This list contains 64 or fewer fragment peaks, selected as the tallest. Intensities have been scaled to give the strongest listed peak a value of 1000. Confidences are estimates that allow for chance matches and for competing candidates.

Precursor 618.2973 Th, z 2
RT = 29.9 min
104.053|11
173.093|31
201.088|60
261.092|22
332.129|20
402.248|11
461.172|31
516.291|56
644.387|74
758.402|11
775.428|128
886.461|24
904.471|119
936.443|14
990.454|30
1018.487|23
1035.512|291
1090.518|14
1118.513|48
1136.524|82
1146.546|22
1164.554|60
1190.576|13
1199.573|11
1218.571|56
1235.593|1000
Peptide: AEMEMKNRQV [firm, 99%]
Modifications: none
Elemental formula: C49H86N16O17S2
Theoretical neutral mass: 1234.5798 Da
Error: +0.2 ppm
Intensity explained: 92%
Backbone bonds with an ion: 9 of 9
Source protein: Crooked neck-like protein 1 (CRNKL1, Q9BZJ0)
Location: 283-292
Organism: Homo sapiens
Neutral mass: 1234.580 Da
Order not fixed by the main ion series: none
Fragment ions:
ion	m/z
p+	1235.593
y8+	1035.512
y6+	775.428
y7+	904.471
y5+	644.387
b2+	201.088
y9+	1164.554
y4+	516.291
b9+	1118.513
a2+	173.093
b4+	461.172
b8+	990.454
y7-H2O+	886.461
y8-NH3+	1018.487
internal EM	261.092
y9-H2O+	1146.546
b3+	332.129
a9+	1090.518
y6-NH3+	758.402
y3+	402.248
Imm-M	104.053

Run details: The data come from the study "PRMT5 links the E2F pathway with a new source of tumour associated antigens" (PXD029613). Organism of origin: Homo sapiens. The workflow contained no protease digestion step. MS used: Orbitrap Fusion Lumos.